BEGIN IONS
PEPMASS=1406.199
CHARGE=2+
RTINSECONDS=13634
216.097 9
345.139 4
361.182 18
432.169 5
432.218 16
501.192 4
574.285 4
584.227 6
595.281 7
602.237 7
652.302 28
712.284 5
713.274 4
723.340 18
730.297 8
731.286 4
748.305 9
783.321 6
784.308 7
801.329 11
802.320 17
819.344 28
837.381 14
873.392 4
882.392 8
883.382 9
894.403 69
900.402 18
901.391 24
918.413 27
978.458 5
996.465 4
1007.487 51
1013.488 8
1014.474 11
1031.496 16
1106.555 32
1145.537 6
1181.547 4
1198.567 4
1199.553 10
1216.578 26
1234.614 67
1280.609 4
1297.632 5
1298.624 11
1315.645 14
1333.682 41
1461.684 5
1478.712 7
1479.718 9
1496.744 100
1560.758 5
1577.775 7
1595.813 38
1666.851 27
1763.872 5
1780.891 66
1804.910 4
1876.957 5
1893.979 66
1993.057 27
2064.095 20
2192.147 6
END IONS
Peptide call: NTESSTQAVINAVYVQVLGNAGYAGER
Reliability: 99%
Modified residues: none; Elemental formula: C120H191N35O43; Calculated mass: 2810.3835 Da; Cleavages seen: 22 of 26; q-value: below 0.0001; Precursor neutral mass: 2810.383 Da
Explained peaks:
* 361.182 = y3
* 432.218 = y4
* 595.281 = y5
* 652.302 = y6
* 723.340 = y7
* 837.381 = y8
* 894.403 = y9
* 1007.487 = y10
* 1106.555 = y11
* 1234.614 = y12
* 1333.682 = y13
* 1496.744 = y14
* 1595.813 = y15
* 1666.851 = y16
* 1780.891 = y17
* 1893.979 = y18
* 1993.057 = y19
* 2064.095 = y20
* 2192.147 = y21
* 216.097 = b2
* 345.139 = b3
* 432.169 = b4
* 748.305 = b7
* 819.344 = b8
* 918.413 = b9
* 1031.496 = b10
* 1145.537 = b11
* 1216.578 = b12
* 1315.645 = b13
* 1478.712 = b14
* 1577.775 = b15
* 1804.910 = b17
* 1479.718 = y14-NH3
* 1763.872 = y17-NH3
* 1876.957 = y18-NH3
* 501.192 = b5-H2O
* 602.237 = b6-H2O
* 730.297 = b7-H2O
* 731.286 = b7-NH3
* 801.329 = b8-H2O
* 802.320 = b8-NH3
* 900.402 = b9-H2O
* 901.391 = b9-NH3
* 1013.488 = b10-H2O
* 1014.474 = b10-NH3
* 1198.567 = b12-H2O
* 1199.553 = b12-NH3
* 1297.632 = b13-H2O
* 1298.624 = b13-NH3
* 1461.684 = b14-NH3
* 1560.758 = b15-NH3

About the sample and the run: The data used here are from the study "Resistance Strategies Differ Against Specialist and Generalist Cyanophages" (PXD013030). Sample details: organism: Synechococcus; treatment: uninfected. Proteins were digested with trypsin. MS2 spectra: HCD, acquired on Q Exactive.